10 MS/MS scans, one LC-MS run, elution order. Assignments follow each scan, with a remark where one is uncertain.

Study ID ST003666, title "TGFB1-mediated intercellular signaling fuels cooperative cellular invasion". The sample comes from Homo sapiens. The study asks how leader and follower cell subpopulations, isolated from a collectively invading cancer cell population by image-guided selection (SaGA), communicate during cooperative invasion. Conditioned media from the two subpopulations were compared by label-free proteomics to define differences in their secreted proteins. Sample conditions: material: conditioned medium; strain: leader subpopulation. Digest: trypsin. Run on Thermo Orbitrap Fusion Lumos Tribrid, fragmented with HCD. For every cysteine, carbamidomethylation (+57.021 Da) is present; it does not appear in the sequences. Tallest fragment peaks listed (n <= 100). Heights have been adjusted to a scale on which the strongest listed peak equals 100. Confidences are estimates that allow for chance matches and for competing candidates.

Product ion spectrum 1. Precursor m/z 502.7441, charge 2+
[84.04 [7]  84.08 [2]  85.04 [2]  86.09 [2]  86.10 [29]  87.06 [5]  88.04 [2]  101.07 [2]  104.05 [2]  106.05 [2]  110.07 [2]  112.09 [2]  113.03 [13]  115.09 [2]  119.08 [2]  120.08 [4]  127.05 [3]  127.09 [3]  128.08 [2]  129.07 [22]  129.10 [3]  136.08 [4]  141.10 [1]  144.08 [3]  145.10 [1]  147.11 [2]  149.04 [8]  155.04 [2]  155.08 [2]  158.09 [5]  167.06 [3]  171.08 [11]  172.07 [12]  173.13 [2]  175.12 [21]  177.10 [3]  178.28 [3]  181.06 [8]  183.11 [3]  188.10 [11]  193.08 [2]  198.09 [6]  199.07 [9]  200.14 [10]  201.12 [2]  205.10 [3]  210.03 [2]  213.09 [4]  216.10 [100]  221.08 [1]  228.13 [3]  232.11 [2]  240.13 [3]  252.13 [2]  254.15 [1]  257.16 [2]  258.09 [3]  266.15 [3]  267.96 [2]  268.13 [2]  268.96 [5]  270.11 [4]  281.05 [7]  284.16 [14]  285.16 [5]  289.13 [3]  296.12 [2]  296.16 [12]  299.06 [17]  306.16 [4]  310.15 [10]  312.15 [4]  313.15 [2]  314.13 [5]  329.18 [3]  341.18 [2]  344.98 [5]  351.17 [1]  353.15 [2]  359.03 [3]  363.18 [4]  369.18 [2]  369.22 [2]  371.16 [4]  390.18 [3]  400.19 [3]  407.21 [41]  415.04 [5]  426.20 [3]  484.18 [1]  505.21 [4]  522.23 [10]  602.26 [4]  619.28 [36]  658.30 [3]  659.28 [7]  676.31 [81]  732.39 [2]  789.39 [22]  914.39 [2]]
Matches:
1. TNIGPDTMR, 99%
Source protein: Fibronectin (FN1, P02751)
Protein's organism: Homo sapiens
Cleavage: one end was not made by the enzyme
Order not fixed by the main ion series: T1-N2
Ion assignments: y(1) = 175.12 | y(2) = 306.16 | y(3) = 407.21 | y(4) = 522.23 | y(5) = 619.28 | y(5)^2 = 310.15 | y(6) = 676.31 | y(7) = 789.39 | b(2) = 216.10 | b(3) = 329.18 | y(1)-17 = 158.09 | y(2)-17 = 289.13 | y(3)-17 = 390.18 | y(4)-17 = 505.21 | y(5)-17 = 602.26 | y(6)-18 = 658.30 | y(6)-17 = 659.28 | b(2)-18 = 198.09 | b(2)-17 = 199.07 | b(3)-17 = 312.15 | b(4)-17 = 369.18 | a(2) = 188.10 | int(GP-28) = 127.09 | int(GP) = 155.08 | int(NI-28) = 200.14 | int(PD) = 213.09 | int(NI) = 228.13 | int(GPD) = 270.11 | int(NIG) = 285.16 | int(PDT-18) = 296.12 | int(PDT) = 314.13 | int(GPDT) = 371.16 | Imm-L/I = 86.10 | Imm-N = 87.06 | Imm-D = 88.04 | Imm-M = 104.05 | Imm-R-17 = 112.09

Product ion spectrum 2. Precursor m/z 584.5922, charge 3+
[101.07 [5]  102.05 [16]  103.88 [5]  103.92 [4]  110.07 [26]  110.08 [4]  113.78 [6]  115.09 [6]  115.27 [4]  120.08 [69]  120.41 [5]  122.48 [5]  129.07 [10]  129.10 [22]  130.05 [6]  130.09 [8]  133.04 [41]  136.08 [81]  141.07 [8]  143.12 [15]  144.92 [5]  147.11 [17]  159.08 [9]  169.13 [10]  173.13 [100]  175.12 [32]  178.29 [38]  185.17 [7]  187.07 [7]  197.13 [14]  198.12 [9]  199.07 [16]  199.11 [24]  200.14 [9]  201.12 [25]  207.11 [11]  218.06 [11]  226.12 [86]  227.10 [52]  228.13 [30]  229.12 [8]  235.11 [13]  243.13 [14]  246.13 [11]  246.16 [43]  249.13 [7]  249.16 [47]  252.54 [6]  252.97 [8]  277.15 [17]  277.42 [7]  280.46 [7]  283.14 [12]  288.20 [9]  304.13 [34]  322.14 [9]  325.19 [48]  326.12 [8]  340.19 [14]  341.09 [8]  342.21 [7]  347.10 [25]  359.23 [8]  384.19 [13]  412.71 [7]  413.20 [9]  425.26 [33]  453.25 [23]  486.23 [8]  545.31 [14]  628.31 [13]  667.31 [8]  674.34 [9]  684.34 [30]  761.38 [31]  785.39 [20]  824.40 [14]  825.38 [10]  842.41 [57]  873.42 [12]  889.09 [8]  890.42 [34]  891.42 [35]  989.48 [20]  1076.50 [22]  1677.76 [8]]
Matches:
1. SLCGEESFGTGSDHIR, 99%
Source protein: Phosphoglucomutase-1 (PGM1, P36871)
Protein's organism: Homo sapiens
Cleavage: one end was not made by the enzyme
Order not fixed by the main ion series: S1-L2, C3-E6, G11-D13
Ion assignments: y(1) = 175.12 | y(2) = 288.20 | y(3) = 425.26 | y(6) = 684.34 | y(7) = 785.39 | y(8) = 842.41 | y(9) = 989.48 | y(10) = 1076.50 | b(2) = 201.12 | y(6)-17 = 667.31 | y(7)-18^2 = 384.19 | y(8)-18 = 824.40 | y(8)-17 = 825.38 | y(8)-18^2 = 412.71 | y(8)-17^2 = 413.20 | y(9)-18^2 = 486.23 | a(2) = 173.13 | int(CGE) = 347.10 | Imm-E = 102.05 | Imm-H = 110.07 | Imm-F = 120.08 | Imm-C(cam) = 133.04

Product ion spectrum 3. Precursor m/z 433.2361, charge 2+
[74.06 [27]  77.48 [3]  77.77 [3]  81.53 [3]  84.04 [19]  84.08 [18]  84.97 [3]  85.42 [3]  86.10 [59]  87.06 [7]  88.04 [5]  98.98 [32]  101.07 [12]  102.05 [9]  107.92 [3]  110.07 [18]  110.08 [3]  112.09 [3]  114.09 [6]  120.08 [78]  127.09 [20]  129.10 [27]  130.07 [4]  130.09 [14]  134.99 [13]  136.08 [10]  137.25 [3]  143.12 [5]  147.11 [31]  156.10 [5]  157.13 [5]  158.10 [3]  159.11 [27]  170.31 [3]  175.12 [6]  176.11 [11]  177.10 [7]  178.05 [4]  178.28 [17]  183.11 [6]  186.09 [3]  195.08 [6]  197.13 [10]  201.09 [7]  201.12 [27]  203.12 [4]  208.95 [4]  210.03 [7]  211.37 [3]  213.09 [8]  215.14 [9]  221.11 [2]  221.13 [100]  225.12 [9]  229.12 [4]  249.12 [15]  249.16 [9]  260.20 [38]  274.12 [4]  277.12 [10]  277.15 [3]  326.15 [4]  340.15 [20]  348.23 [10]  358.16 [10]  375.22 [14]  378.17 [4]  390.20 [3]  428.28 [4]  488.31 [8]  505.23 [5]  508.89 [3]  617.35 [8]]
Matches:
1. TFEIDLK, 95%
Source protein: Density-regulated protein (DENR, O43583)
Protein's organism: Homo sapiens
Cleavage: one end was not made by the enzyme
Order not fixed by the main ion series: T1-F2
Ion assignments: y(1) = 147.11 | y(2) = 260.20 | y(3) = 375.22 | y(4) = 488.31 | y(5) = 617.35 | b(2) = 249.12 | b(3) = 378.17 | y(1)-18 = 129.10 | y(1)-17 = 130.09 | a(1) = 74.06 | a(2) = 221.13 | int(ID-28) = 201.12 | int(ID) = 229.12 | int(FE) = 277.12 | int(EID-18) = 340.15 | int(EID) = 358.16 | int(FEI) = 390.20 | int(FEID) = 505.23 | Imm-E-18 = 84.04 | Imm-K-17 = 84.08 | Imm-L/I = 86.10 | Imm-D = 88.04 | Imm-E = 102.05 | Imm-F = 120.08

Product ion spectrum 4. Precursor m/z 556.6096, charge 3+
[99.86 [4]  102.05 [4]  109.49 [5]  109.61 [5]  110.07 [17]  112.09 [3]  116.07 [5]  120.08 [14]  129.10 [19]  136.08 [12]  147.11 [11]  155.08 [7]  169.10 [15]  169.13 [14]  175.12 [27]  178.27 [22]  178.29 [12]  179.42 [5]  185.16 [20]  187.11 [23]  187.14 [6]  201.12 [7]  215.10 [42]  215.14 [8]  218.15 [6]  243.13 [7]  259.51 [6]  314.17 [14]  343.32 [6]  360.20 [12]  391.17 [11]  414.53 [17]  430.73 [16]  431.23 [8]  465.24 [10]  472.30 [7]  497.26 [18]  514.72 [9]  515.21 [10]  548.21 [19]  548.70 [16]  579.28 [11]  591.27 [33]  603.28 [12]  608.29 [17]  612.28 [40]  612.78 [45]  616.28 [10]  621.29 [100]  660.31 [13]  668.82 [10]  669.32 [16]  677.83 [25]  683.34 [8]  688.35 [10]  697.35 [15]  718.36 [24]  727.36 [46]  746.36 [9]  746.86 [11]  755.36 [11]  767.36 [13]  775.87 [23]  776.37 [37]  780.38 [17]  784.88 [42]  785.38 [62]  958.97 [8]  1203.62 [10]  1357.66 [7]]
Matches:
1. VDVIPVNLPGEHGQR plus a calcium ion in place of two protons (+37.947 Da), site not determined, 90%
Source protein: Fibronectin (FN1, P02751)
Protein's organism: Homo sapiens
Ion assignments: y(1) = 175.12 | y(3) = 360.20 | y(4) = 497.26 | y(11)^2 = 621.29 | y(12)^2 = 677.83 | y(13)^2 = 727.36 | y(14)^2 = 784.88 | b(2) = 215.10 | b(3) = 314.17 | b(13)^2 = 683.34 | y(9)-17^2 = 514.72 | y(11)-18^2 = 612.28 | y(11)-17^2 = 612.78 | y(12)-18^2 = 668.82 | y(12)-17^2 = 669.32 | y(13)-18^2 = 718.36 | y(14)-18^2 = 775.87 | y(14)-17^2 = 776.37 | a(2) = 187.11 | int(PG) = 155.08 | Imm-H = 110.07 | Imm-R-17 = 112.09 | y(14)^2 M+1 = 785.38

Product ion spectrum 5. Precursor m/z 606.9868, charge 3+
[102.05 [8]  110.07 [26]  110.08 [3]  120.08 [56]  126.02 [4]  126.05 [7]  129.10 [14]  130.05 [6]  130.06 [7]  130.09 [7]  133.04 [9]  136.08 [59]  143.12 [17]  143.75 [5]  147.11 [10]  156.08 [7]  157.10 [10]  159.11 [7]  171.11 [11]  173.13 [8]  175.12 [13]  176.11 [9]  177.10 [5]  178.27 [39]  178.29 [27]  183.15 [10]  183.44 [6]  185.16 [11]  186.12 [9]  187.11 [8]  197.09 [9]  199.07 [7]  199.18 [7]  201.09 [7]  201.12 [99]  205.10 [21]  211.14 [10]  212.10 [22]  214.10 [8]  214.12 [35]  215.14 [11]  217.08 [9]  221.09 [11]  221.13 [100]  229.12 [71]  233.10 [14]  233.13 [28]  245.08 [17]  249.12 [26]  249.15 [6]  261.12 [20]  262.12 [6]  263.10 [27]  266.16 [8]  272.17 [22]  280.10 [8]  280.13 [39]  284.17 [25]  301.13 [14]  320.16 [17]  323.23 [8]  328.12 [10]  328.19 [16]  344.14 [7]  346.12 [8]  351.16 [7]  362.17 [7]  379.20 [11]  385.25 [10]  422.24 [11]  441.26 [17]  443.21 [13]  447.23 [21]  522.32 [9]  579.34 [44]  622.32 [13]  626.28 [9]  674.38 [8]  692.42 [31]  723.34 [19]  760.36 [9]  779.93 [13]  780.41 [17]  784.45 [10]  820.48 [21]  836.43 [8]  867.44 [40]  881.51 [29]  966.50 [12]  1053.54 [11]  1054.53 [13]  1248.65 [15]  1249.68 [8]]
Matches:
1. YPPNVGEEIQIGHIPR, 99%
Source protein: Fibronectin (FN1, P02751)
Protein's organism: Homo sapiens
Cleavage: one end was not made by the enzyme
Order not fixed by the main ion series: Y1-P2, P3-N4, G6-I9
Ion assignments: y(1) = 175.12 | y(2) = 272.17 | y(3) = 385.25 | y(4) = 522.32 | y(5) = 579.34 | y(6) = 692.42 | y(7) = 820.48 | y(11) = 1248.65 | y(12)^2 = 674.38 | y(14)^2 = 779.93 | b(2) = 261.12 | a(2) = 233.13 | Imm-E = 102.05 | Imm-H = 110.07 | Imm-Y = 136.08

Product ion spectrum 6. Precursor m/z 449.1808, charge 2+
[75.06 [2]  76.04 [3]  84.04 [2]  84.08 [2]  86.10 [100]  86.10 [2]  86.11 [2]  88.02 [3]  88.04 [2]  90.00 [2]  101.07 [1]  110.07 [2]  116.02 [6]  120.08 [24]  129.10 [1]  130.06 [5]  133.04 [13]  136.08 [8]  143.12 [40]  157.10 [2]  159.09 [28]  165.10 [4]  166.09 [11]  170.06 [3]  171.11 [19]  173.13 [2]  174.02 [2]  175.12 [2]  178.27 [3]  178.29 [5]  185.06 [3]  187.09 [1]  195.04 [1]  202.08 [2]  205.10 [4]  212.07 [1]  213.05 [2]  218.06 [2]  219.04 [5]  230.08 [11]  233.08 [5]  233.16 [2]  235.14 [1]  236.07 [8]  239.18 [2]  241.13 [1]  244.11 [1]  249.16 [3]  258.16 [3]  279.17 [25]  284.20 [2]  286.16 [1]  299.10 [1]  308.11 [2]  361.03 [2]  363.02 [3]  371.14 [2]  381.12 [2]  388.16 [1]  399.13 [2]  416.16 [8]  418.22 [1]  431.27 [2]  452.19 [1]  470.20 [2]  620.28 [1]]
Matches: unidentified

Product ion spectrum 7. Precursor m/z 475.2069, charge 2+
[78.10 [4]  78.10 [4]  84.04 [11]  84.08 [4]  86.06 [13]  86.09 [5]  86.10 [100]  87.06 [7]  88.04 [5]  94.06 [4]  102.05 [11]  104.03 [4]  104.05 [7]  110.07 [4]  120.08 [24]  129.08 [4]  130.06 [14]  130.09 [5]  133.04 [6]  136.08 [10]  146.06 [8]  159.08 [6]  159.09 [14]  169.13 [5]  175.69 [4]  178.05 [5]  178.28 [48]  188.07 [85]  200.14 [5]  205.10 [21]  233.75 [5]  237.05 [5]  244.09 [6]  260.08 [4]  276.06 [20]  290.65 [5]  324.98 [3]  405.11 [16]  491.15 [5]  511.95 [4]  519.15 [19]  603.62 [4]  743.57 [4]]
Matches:
1. CDENILW, 85%
Source protein: Pyruvate kinase PKM (PKM, P14618)
Protein's organism: Homo sapiens
Cleavage: one end was not made by the enzyme
Order not fixed by the main ion series: C1-D2
Ion assignments: y(1) = 205.10 | b(2) = 276.06 | b(3) = 405.11 | b(4) = 519.15 | a(1) = 133.04 | a(4) = 491.15 | Imm-E-18 = 84.04 | Imm-L/I = 86.10 | Imm-N = 87.06 | Imm-D = 88.04 | Imm-E = 102.05 | Imm-W = 159.09

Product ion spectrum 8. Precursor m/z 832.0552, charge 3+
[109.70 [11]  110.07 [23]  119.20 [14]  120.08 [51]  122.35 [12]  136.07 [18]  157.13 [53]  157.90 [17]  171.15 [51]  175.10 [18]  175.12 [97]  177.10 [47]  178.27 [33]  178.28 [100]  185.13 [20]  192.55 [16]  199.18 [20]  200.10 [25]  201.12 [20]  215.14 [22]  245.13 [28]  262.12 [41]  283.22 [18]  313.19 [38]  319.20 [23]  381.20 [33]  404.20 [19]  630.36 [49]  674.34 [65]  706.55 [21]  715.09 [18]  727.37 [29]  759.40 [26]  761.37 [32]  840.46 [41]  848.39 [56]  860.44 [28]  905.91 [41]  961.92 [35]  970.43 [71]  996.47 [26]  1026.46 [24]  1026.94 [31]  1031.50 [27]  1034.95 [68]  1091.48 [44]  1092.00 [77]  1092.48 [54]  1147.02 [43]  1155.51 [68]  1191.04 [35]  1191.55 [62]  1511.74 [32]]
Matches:
1. IAQLEEELEEEQGNTELINDR with a sodium ion in place of a proton (+21.982 Da); the site is not settled, 90%
Source protein: Myosin-9 (MYH9, P35579)
Protein's organism: Homo sapiens
Ion assignments: y(1) = 175.12 | y(3) = 404.20 | y(5) = 630.36 | y(6) = 759.40 | y(7) = 860.44 | y(9) = 1031.50 | y(15)^2 = 905.91 | y(16)^2 = 970.43 | y(17)^2 = 1034.95 | y(18)^2 = 1091.48 | y(19)^2 = 1155.51 | y(20)^2 = 1191.04 | b(2) = 185.13 | b(3) = 313.19 | y(16)-17^2 = 961.92 | y(19)-17^2 = 1147.02 | a(2) = 157.13 | y(20)^2 M+1 = 1191.55

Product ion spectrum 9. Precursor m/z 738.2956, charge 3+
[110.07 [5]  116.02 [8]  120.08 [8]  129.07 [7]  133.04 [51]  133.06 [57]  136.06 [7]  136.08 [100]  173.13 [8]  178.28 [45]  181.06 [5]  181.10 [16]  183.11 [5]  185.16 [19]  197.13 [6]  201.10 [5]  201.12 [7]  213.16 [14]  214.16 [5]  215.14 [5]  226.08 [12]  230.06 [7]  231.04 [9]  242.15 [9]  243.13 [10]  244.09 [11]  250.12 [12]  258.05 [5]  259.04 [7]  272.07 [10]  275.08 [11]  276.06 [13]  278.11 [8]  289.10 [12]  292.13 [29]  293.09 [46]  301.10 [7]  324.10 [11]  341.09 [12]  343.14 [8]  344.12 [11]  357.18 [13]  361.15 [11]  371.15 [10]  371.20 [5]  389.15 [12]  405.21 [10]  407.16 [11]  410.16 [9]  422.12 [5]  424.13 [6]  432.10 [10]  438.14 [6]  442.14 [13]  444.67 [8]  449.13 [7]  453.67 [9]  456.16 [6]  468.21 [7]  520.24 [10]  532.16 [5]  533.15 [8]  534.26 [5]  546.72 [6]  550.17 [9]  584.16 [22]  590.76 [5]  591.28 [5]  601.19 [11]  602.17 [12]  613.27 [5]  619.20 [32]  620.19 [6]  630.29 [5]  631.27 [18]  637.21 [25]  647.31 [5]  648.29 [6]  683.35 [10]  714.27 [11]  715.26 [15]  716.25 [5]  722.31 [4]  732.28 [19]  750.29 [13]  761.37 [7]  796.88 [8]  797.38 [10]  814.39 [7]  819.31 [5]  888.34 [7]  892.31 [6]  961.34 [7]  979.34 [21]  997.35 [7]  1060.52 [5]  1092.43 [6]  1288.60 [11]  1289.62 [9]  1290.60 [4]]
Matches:
1. QCCTSICSLYQLENYCN, 99%
Source protein: Insulin (INS, P01308)
Protein's organism: Homo sapiens
Cleavage: one end was not made by the enzyme
Order not fixed by the main ion series: Q1-C2, C7-S8, L9-N14
Ion assignments: y(1) = 133.06 | y(2) = 293.09 | y(3) = 456.16 | b(2) = 289.10 | b(3) = 449.13 | b(4) = 550.17 | b(5) = 637.21 | b(6) = 750.29 | b(8) = 997.35 | y(2)-18 = 275.08 | y(2)-17 = 276.06 | y(3)-18 = 438.14 | b(2)-17 = 272.07 | b(3)-17 = 432.10 | b(4)-17 = 533.15 | b(5)-18 = 619.20 | b(7)-18 = 892.31 | b(8)-18 = 979.34 | b(9)-18 = 1092.43 | int(SIC-18) = 343.14 | int(LEN) = 357.18 | int(SIC) = 361.15 | int(ENY-18) = 389.15 | int(LYQ) = 405.21 | int(ENY) = 407.16 | int(CCT) = 422.12 | int(LENY) = 520.24 | int(YQLE) = 534.26 | Imm-C(cam) = 133.04 | Imm-Y = 136.08

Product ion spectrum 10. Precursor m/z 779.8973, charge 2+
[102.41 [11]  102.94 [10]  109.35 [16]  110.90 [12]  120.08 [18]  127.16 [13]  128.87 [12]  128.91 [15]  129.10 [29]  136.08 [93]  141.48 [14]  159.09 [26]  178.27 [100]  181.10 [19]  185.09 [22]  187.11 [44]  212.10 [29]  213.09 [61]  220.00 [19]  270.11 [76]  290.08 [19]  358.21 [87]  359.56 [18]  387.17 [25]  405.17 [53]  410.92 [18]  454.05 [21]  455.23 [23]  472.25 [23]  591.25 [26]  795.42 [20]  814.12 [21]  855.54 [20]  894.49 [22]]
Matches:
1. PDGYWIEILNPNK, 70%
Ion assignments: y(3) = 358.21 | y(4) = 472.25 | b(2) = 213.09 | b(3) = 270.11 | y(1)-18 = 129.10 | y(4)-17 = 455.23 | a(2) = 185.09 | Imm-Y = 136.08 | Imm-W = 159.09